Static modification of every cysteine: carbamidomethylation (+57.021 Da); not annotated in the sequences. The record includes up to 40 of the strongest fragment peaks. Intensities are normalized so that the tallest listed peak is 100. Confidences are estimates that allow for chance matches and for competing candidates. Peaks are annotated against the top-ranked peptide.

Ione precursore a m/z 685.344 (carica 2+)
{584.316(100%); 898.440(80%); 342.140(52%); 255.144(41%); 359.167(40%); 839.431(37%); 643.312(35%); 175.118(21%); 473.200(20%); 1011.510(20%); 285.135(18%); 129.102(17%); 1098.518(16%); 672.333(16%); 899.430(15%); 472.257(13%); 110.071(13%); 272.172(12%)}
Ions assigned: 175.12 [y1] | 255.14 [y2-NH3] | 272.17 [y2] | 342.14 [b3-NH3] | 359.17 [b3] | 472.26 [b4] | 584.32 [y10^2] | 672.33 [y6] | 898.44 [y8] | 1011.51 [y9] | 1098.52 [b10]
Putative peptide: SDRIPESQNAPR [confident]
Modifications: none
Theoretical neutral mass: 1368.6746 Da
Explained intensity: 73%
Backbone bonds with an ion: 6 of 11
Neutral mass: 1368.673 Da

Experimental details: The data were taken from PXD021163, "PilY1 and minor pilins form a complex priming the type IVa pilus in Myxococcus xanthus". Organism: Myxococcus xanthus DK 1622. Sample details: strain: DK1622 derivative. Digested with trypsin. Which instrument? Q Exactive.